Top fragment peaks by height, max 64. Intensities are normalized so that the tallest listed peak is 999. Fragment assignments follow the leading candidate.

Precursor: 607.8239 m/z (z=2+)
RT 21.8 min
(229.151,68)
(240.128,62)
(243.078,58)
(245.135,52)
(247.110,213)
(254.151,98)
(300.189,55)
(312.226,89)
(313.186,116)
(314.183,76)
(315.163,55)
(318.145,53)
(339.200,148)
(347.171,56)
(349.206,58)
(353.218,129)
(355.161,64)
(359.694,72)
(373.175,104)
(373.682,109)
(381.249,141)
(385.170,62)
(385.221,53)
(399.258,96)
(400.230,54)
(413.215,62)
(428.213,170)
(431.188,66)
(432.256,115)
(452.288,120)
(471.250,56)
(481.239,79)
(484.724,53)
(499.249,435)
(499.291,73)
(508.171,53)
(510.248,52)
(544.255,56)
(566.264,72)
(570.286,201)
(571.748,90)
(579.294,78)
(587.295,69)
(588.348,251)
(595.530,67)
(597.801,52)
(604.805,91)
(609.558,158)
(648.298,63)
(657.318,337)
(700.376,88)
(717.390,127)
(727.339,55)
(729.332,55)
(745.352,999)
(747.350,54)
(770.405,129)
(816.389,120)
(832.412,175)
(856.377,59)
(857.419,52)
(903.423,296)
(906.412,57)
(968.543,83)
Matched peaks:
y_2: 247.110
internal VIS: 300.189
b_3: 312.226
internal PSK: 313.186
internal KDA: 315.163
y_3: 318.145
y_7(2+): 373.175
b_4-H2O: 381.249
b_4: 399.258
internal PSKD: 428.213
b_5-H2O: 452.288
internal PSKDA: 499.249
y_6: 648.298
y_7-H2O: 727.339
y_7: 745.352
y_8: 816.389
y_9: 903.423
b_10: 968.543
Best hit: VVISAPSKDAPM
Estimated confidence: 0.99
Alternatives: none
Mods: none
Theoretical neutral mass: 1213.6377 Da
Specificity: one end was not made by the enzyme
Stretches of unproven order: V1-I3, S7-D9, P11-M12

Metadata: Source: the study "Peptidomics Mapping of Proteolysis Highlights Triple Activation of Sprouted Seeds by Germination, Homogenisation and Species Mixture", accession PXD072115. The instrument was timsTOF Pro.